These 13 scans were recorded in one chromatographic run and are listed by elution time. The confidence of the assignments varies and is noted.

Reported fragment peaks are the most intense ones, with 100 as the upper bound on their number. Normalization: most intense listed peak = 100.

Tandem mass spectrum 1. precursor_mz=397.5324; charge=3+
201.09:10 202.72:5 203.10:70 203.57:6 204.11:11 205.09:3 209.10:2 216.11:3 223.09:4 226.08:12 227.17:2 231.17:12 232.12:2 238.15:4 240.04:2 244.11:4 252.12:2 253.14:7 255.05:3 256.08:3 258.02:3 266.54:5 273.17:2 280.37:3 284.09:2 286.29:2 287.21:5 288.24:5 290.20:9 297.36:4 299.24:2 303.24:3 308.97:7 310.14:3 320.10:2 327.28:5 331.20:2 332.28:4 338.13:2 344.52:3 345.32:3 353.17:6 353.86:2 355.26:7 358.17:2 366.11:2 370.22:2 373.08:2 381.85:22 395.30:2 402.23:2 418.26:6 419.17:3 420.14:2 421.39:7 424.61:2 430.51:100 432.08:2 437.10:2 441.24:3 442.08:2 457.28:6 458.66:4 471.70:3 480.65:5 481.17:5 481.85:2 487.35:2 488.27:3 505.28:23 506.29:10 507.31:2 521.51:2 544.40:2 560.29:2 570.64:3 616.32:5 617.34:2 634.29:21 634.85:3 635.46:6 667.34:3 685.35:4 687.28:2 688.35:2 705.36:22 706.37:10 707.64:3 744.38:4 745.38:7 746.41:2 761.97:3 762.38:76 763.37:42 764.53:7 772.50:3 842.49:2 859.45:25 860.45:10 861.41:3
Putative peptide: MVTPGAESKDR, probability 0.99
Mods: none
Bond coverage: 8 of 10
Stretches of unproven order: M1-V2, D10-R11
Identified fragments: 203.10 is a2, 231.17 is b2, 290.20 is y2, 332.28 is b3, 381.85 is y7++, 418.26 is y3, 430.51 is y8++, 505.28 is y4, 506.29 is y4 13C, 634.29 is y5, 705.36 is y6, 706.37 is y6 13C, 762.38 is y7, 763.37 is y7 13C, 859.45 is y8, 860.45 is y8 13C

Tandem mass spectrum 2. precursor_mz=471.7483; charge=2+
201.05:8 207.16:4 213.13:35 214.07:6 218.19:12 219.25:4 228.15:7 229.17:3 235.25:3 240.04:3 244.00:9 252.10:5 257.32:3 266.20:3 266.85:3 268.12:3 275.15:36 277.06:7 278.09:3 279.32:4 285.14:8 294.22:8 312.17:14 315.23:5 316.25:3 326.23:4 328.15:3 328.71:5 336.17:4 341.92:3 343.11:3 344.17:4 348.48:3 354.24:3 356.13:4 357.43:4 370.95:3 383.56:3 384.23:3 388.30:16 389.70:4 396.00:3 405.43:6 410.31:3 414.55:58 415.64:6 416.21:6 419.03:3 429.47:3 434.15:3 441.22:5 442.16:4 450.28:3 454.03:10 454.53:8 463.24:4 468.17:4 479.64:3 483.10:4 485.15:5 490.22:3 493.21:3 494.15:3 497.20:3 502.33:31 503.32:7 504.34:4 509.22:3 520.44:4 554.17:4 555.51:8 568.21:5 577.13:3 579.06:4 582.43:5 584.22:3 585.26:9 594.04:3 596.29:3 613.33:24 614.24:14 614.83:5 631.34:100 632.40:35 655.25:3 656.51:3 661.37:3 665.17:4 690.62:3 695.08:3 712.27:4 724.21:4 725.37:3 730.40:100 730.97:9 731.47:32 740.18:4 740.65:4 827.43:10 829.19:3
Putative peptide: DPVENIGAK, probability 0.99
Mods: none
Bond coverage: 7 of 8
Stretches of unproven order: A8-K9
Identified fragments: 201.05 is y2-NH3, 213.13 is b2, 218.19 is y2, 275.15 is y3, 294.22 is b3-H2O, 312.17 is b3, 388.30 is y4, 414.55 is y8++, 441.22 is b4, 502.33 is y5, 503.32 is y5 13C, 613.33 is y6-H2O, 631.34 is y6, 632.40 is y6 13C, 730.40 is y7, 827.43 is y8

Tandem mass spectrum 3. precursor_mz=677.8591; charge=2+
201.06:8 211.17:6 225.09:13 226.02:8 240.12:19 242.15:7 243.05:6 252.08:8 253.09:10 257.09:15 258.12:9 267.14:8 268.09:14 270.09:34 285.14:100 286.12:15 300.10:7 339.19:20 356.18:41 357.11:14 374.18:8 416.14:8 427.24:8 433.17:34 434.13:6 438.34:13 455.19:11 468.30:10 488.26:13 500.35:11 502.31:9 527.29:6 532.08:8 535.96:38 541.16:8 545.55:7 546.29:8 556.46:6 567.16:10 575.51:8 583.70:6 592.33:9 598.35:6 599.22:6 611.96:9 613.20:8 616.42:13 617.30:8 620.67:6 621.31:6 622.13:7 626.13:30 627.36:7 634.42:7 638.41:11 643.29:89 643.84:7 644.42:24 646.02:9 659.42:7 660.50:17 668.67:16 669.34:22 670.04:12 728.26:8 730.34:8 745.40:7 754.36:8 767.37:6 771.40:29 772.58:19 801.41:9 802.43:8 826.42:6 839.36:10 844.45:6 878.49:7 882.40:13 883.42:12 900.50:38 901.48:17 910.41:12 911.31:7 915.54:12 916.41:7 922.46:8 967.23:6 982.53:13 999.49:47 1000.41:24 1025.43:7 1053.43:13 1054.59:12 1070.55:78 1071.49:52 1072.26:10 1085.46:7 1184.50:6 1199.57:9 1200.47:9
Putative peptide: NGIAVEKPIYNH, probability 0.99
Mods: none
Bond coverage: 10 of 11
Taxon: Arabidopsis thaliana
Stretches of unproven order: N1-G2
Identified fragments: 252.08 is y2-H2O, 253.09 is y2-NH3, 257.09 is a3, 267.14 is b3-H2O, 268.09 is b3-NH3, 270.09 is y2, 285.14 is b3, 339.19 is b4-NH3, 356.18 is b4, 357.11 is b4 13C, 416.14 is y3-NH3, 427.24 is a5, 433.17 is y3, 434.13 is y3 13C, 455.19 is b5, 500.35 is y8++, 535.96 is y9++, 546.29 is y4, 592.33 is y10++, 643.29 is y5, 754.36 is y6-NH3, 771.40 is y6, 882.40 is y7-H2O, 900.50 is y7, 901.48 is y7 13C, 922.46 is b9, 982.53 is y8-NH3, 999.49 is y8, 1000.41 is y8 13C, 1070.55 is y9, 1071.49 is y9 13C, 1085.46 is b10, 1199.57 is b11

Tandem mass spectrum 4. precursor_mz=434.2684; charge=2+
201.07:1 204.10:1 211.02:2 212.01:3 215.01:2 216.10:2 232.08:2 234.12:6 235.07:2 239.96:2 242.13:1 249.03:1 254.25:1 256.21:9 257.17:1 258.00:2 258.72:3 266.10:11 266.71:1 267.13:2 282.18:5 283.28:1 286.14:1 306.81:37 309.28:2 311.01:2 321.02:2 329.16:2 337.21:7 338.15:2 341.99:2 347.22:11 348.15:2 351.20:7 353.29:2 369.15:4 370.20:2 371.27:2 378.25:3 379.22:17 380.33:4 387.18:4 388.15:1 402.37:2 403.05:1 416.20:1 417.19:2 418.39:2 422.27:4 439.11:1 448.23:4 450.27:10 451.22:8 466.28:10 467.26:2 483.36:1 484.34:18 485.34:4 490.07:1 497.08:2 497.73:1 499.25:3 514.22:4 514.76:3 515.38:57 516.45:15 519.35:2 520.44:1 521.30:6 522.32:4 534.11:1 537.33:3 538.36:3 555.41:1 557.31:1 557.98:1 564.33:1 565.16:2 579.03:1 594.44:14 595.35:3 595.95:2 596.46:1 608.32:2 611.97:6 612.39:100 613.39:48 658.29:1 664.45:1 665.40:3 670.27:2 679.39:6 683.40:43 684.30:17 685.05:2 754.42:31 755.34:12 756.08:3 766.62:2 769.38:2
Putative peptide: IAAPPALSK, probability 0.99
Mods: none
Bond coverage: 7 of 8
Stretches of unproven order: S8-K9
Identified fragments: 216.10 is y2-H2O, 234.12 is y2, 256.21 is b3, 306.81 is y6++, 347.22 is y3, 353.29 is b4, 422.27 is a5, 450.27 is b5, 515.38 is y5, 516.45 is y5 13C, 521.30 is b6, 594.44 is y6-H2O, 612.39 is y6, 613.39 is y6 13C, 665.40 is y7-H2O, 683.40 is y7, 684.30 is y7 13C, 754.42 is y8, 755.34 is y8 13C

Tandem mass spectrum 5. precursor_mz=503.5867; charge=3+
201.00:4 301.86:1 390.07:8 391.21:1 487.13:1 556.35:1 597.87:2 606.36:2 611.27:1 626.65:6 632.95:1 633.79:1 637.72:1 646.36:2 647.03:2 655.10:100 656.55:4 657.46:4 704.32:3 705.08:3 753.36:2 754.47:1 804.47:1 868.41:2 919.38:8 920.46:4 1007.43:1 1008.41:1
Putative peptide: TVGGGIRDFTDASGR, probability 0.99
Mods: none
Bond coverage: 6 of 14
Stretches of unproven order: G4-R7, F9-D11, A12-R15
Identified fragments: 201.00 is b2, 390.07 is y4, 391.21 is y4 13C, 626.65 is y12++, 655.10 is y13++, 704.32 is y14++, 753.36 is y7, 868.41 is y8

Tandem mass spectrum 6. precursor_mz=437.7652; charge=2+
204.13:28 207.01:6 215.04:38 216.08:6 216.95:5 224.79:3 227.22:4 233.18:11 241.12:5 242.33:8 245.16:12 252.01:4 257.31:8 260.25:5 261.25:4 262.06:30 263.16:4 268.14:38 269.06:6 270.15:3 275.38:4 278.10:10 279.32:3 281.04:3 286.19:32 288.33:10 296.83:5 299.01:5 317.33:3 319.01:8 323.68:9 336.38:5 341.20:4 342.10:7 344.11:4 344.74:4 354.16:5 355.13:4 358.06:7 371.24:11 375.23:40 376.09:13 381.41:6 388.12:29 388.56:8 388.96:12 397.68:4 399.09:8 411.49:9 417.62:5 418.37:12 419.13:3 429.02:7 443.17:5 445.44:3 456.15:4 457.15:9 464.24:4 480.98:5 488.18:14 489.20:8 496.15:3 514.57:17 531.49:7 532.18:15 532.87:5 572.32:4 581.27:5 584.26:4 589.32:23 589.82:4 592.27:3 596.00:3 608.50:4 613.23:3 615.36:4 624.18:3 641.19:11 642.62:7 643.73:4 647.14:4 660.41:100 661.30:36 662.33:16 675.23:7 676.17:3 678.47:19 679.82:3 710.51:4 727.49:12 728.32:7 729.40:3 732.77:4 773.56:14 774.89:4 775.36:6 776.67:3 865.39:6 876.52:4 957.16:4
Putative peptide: TLATILDK, probability 0.99
Mods: none
Bond coverage: 6 of 7
Stretches of unproven order: D7-K8
Identified fragments: 215.04 is b2, 245.16 is y2-NH3 or y4++, 262.06 is y2, 268.14 is b3-H2O, 286.19 is b3, 375.23 is y3, 376.09 is y3 13C, 488.18 is y4, 572.32 is y5-NH3, 589.32 is y5, 660.41 is y6, 661.30 is y6 13C, 773.56 is y7

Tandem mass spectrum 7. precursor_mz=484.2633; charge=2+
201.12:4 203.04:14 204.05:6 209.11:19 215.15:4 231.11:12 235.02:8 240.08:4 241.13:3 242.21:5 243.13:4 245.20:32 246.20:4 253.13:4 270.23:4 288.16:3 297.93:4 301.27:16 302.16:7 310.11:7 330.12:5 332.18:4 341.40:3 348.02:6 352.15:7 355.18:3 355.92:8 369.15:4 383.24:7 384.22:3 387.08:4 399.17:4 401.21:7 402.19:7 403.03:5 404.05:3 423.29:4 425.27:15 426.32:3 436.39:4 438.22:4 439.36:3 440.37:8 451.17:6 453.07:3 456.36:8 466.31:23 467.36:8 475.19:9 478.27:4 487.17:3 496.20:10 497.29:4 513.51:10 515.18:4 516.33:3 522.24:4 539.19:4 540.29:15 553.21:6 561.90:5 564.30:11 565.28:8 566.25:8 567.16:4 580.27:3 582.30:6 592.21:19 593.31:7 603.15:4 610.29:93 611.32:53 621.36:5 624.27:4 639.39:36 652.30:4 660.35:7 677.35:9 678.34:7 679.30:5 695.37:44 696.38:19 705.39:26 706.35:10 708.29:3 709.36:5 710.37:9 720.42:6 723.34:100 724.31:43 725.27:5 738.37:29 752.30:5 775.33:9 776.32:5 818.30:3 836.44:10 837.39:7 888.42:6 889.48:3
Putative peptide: AHTDAGGIIL, probability 0.70; or AHTDAGGLIL, probability 0.30
Leucine and isoleucine cannot be told apart here.
Identified fragments, taking the likeliest candidate: 209.11 is b2, 245.20 is y2, 310.11 is b3, 425.27 is b4, 426.32 is b4 13C, 475.19 is prec-H2O++, 478.27 is b5-H2O, 496.20 is b5, 497.29 is b5 13C, 553.21 is b6, 592.21 is b7-H2O, 593.31 is b7-H2O 13C, 610.29 is b7, 705.39 is b8-H2O, 706.35 is b8-H2O 13C, 723.34 is b8, 724.31 is b8 13C, 836.44 is b9

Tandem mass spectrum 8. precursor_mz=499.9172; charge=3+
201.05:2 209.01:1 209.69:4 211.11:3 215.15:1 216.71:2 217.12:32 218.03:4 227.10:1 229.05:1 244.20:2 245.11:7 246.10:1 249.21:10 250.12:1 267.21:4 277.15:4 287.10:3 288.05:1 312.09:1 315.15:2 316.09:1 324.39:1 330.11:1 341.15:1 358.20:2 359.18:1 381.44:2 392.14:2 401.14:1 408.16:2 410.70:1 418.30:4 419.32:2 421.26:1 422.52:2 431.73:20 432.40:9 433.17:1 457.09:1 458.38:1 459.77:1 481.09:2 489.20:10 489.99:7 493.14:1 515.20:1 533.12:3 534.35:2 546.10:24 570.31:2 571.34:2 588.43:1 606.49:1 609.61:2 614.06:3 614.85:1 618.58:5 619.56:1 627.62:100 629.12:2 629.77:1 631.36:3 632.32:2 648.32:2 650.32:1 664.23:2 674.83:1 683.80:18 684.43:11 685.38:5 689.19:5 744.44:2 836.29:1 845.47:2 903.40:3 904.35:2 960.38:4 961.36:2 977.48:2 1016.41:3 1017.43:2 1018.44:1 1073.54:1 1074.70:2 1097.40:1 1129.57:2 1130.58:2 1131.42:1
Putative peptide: MLYLDTLDDSRR, probability 0.99
Mods: none
Bond coverage: 7 of 11
Stretches of unproven order: T6-D8, S10-R12
Identified fragments: 209.69 is y3++, 217.12 is a2, 245.11 is b2, 267.21 is y4++, 408.16 is b3, 418.30 is y3, 431.73 is y7++, 489.20 is y8++, 533.12 is y4, 546.10 is y9++, 627.62 is y10++, 683.80 is y11++, 960.38 is y8-NH3, 961.36 is y8-NH3 13C

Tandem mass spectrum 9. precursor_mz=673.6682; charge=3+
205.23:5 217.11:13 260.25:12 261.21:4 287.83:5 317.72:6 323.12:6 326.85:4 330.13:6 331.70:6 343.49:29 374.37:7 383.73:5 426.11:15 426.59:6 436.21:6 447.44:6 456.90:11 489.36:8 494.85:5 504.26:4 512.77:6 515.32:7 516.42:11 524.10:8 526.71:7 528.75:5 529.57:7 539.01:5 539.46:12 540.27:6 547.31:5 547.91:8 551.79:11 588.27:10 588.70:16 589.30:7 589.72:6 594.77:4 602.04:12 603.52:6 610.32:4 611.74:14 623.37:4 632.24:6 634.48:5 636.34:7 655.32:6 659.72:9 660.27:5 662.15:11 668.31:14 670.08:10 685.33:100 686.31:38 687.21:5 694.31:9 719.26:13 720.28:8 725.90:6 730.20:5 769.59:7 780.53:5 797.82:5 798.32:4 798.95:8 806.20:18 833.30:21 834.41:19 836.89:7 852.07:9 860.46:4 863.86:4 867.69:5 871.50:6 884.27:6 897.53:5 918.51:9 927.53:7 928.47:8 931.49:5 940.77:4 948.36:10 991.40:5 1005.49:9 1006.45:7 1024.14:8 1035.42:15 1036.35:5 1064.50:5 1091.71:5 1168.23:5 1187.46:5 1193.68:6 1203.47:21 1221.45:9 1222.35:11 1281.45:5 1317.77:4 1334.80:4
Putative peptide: RPGGFFGNN(deam)GSEIPVNDLK, probability 0.75; or RPGGFFGN(deam)NGSEIPVNDLK, probability 0.20
Too few site-determining ions to place the modification firmly.
Identified fragments, taking the likeliest candidate: 260.25 is y2, 515.32 is b5, 588.27 is y5, 611.74 is b12++, 662.15 is b6, 668.31 is y6-NH3 or b13++, 685.33 is y6, 686.31 is y6 13C, 719.26 is b7, 798.32 is y7, 833.30 is b8, 927.53 is y8, 948.36 is b9, 1005.49 is b10, 1006.45 is b10 13C, 1203.47 is b12-H2O, 1221.45 is b12

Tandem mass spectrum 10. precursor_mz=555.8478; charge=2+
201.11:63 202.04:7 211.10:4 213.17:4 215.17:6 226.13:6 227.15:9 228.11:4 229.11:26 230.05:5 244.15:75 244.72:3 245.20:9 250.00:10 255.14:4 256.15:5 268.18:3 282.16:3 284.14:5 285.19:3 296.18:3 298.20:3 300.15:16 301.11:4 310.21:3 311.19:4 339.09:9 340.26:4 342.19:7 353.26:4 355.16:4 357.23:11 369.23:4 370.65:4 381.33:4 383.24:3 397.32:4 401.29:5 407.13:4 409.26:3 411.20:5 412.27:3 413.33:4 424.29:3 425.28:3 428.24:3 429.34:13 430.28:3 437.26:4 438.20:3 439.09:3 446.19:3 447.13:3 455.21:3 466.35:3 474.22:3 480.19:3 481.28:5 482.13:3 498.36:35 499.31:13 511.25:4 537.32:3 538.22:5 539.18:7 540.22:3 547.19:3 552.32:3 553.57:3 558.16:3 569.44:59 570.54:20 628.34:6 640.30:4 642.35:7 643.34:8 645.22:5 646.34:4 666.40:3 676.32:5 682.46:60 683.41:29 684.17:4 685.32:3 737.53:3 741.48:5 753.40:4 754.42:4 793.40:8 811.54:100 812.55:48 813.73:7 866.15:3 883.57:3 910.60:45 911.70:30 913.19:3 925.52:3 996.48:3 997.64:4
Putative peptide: SLVEIAPILR, probability 0.99
Mods: none
Bond coverage: 5 of 9
Stretches of unproven order: S1-L2, P7-R10
Identified fragments: 201.11 is b2, 282.16 is b3-H2O, 300.15 is b3, 411.20 is b4-H2O, 429.34 is b4, 430.28 is b4 13C, 498.36 is y4, 499.31 is y4 13C, 552.32 is y5-NH3, 569.44 is y5, 570.54 is y5 13C, 682.46 is y6, 683.41 is y6 13C, 811.54 is y7, 812.55 is y7 13C, 910.60 is y8, 911.70 is y8 13C

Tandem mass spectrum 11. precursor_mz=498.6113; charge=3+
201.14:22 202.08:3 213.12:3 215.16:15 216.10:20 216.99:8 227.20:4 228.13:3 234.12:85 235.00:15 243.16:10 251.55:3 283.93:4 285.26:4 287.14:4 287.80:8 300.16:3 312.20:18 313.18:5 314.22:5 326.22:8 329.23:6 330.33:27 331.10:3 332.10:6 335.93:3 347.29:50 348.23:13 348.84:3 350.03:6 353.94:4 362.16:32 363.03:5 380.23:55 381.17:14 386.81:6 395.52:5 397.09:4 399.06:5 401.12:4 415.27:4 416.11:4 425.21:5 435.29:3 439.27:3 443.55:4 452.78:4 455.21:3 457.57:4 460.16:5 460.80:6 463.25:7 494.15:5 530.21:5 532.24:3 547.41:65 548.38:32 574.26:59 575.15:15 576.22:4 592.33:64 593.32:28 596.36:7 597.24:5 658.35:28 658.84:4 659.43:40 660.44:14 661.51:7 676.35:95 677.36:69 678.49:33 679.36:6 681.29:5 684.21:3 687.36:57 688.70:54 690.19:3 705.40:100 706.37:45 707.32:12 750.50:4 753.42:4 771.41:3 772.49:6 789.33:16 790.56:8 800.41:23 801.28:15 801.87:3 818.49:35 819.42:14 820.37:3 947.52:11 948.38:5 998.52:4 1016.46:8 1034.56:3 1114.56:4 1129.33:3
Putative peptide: ELHPDILESIISK, probability 0.99
Mods: none
Bond coverage: 9 of 12
Stretches of unproven order: E1-L2, P4-D5, S12-K13
Identified fragments: 215.16 is a2, 216.10 is y2-H2O, 234.12 is y2, 243.16 is b2, 329.23 is y3-H2O, 347.29 is y3, 380.23 is b3, 381.17 is b3 13C, 547.41 is y5, 548.38 is y5 13C, 574.26 is b10++ or b5-H2O, 592.33 is b5, 593.32 is b5 13C, 676.35 is y6, 687.36 is b6-H2O, 705.40 is b6, 706.37 is b6 13C, 800.41 is b7-H2O, 801.28 is b7-H2O 13C, 818.49 is b7, 819.42 is b7 13C, 947.52 is b8, 948.38 is b8 13C, 1016.46 is b9-H2O, 1034.56 is b9

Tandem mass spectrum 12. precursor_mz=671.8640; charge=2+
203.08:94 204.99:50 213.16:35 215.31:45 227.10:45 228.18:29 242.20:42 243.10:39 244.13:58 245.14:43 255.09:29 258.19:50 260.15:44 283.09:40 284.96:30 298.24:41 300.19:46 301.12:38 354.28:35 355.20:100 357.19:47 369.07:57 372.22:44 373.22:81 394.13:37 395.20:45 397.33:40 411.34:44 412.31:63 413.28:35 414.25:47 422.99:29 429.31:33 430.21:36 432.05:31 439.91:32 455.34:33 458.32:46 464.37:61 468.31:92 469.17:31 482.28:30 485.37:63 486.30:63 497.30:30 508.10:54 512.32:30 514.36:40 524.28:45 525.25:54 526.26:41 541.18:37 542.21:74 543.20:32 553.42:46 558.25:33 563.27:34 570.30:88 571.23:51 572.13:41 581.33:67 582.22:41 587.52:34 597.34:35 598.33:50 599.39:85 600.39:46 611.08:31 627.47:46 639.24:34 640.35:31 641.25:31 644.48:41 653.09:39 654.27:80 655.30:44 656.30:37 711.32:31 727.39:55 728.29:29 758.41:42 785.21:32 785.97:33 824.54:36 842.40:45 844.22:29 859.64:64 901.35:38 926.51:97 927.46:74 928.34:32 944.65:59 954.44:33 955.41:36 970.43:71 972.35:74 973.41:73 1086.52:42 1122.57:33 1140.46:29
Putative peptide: SVADLLQDQLGLA, probability 0.99
Mods: none
Bond coverage: 7 of 12
Stretches of unproven order: S1-A3, D4-L5, Q9-L10, L12-A13
Identified fragments: 203.08 is y2, 258.19 is b3, 260.15 is y3, 373.22 is y4 or b4, 486.30 is b5, 599.39 is b6, 727.39 is b7, 728.29 is b7 13C, 842.40 is b8, 970.43 is y9 or b9, 1140.46 is b11

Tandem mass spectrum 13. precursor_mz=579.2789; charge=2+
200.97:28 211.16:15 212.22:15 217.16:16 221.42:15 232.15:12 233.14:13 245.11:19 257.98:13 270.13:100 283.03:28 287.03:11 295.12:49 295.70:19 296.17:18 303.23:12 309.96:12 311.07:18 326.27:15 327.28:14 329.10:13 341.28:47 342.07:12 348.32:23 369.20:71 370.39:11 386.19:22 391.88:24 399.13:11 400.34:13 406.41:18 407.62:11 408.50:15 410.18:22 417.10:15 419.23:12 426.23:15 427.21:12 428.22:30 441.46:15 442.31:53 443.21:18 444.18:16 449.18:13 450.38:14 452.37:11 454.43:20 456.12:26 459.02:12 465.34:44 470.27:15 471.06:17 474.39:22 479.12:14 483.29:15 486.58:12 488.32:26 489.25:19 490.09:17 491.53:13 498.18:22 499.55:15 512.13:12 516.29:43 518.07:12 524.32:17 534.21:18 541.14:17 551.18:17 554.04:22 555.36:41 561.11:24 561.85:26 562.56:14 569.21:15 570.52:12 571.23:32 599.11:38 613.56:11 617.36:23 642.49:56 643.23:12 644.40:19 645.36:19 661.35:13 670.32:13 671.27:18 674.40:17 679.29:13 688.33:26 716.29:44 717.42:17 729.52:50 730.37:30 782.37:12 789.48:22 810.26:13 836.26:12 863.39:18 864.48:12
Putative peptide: EAFPGDVFYL, probability 0.35
Identified fragments: 200.97 is b2, 295.12 is y2, 348.32 is b3, 442.31 is y3, 443.21 is y3 13C, 570.52 is prec-H2O++, 571.23 is prec-NH3++, 617.36 is b6, 716.29 is b7, 717.42 is b7 13C, 863.39 is b8, 864.48 is b8 13C

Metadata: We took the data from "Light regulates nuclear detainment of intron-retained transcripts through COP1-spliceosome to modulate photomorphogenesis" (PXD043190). Species sampled: Arabidopsis thaliana. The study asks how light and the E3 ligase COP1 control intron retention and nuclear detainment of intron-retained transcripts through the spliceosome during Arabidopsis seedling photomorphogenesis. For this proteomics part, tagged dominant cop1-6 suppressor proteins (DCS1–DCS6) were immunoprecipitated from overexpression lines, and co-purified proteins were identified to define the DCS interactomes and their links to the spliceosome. Conditions of this sample: genotype: DCS5 overexpression (YFP tag); treatment: immunoprecipitation bait DCS5 (YFP tag). Enzymatic digestion was performed using trypsin. Fragmentation: HCD; instrument: Orbitrap Fusion. Expect fragment mass errors of up to 0.5 m/z.